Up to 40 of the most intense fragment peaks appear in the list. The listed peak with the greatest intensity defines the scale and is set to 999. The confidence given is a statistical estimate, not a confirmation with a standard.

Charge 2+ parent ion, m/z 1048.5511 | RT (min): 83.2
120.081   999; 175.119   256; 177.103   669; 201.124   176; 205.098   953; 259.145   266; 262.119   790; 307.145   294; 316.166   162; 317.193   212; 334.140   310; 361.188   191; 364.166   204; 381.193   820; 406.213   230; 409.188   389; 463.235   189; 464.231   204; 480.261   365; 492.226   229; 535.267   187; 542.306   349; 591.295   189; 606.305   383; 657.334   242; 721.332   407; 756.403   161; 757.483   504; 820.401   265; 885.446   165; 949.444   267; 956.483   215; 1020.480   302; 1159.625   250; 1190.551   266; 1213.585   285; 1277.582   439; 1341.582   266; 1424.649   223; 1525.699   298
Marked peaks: 757.483 -> y7; 1159.625 -> y11; 205.098 -> b2 +GF; 334.140 -> b3 +E; 177.103 -> a2; 120.081 -> F immonium
ID: GFELTFK[+114.0429]TADDPSLSLIK
Certainty: toss-up, 55%
Also possible: other, toss-up, 45%

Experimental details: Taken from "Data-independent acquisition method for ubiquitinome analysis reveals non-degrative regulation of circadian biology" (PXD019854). In terms of species, the sample is from Homo sapiens. The sample: strain: U2OS; material: cells; treatment: MG132 (proteasome inhibitor); dose: 10 µM; time: 4 h; medium: DMEM with 10% fetal bovine serum; extract: diGly (K-ε-GG) antibody enrichment; fraction: pool P1. The proteins had been digested by trypsin. The peptide ions were fragmented by HCD; the mass spectrometer was Q Exactive.